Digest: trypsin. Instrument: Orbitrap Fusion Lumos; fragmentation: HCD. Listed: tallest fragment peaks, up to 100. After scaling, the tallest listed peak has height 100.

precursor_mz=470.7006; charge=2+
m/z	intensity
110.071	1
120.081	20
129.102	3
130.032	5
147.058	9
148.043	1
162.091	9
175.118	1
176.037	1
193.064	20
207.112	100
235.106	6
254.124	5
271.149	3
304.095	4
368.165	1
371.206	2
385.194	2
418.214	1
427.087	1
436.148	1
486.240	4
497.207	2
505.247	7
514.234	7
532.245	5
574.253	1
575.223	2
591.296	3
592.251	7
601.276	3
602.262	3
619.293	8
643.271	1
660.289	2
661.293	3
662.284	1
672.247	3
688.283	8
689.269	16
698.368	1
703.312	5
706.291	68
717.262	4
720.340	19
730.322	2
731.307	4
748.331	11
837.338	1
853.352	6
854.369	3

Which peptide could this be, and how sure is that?
1) SFNRNE[Methyl]C[Carbamidomethyl] [good]

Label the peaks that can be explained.
207.11	a2
706.29	y5
120.08	imm F
689.27	y5-NH3
619.29	b5
688.28	y5-H2O
505.25	b4
592.25	y4
235.11	b2
853.35	y6
304.10	y2-H2O
591.30	a5
602.26	b5-NH3
271.15	int NR
601.28	b5-H2O
575.22	y4-NH3
385.19	int NRN
436.15	y3

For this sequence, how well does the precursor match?
The deviation from the calculated m/z of 470.7007 is -0.2 ppm.

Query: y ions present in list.
y3, y4, y5 and y6.